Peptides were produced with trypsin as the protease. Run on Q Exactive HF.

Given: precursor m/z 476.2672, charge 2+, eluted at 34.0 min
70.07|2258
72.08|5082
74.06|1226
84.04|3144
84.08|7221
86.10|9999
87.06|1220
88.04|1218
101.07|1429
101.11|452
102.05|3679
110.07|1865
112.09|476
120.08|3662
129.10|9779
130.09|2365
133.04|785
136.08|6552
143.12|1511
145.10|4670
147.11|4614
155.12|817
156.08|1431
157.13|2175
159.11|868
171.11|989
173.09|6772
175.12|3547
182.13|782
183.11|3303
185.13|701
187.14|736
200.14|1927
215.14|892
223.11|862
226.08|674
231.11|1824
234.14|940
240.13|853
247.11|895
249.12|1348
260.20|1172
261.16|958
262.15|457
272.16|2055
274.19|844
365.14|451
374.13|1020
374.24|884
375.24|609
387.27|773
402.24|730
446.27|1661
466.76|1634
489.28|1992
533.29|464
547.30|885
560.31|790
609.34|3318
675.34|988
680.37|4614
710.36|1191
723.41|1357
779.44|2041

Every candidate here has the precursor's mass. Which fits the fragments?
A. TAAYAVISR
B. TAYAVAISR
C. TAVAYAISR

C, sequence TAVAYAISR.

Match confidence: almost certain
Annotated peaks:
y1: 175.12
y2: 262.15
y3: 375.24
y4: 446.27
y5: 609.34
y6: 680.37
y7: 779.44
b2: 173.09
b3: 272.16
a1: 74.06
a2: 145.10
immonium V: 72.08
immonium L/I: 86.10
immonium R-NH3: 112.09
immonium Y: 136.08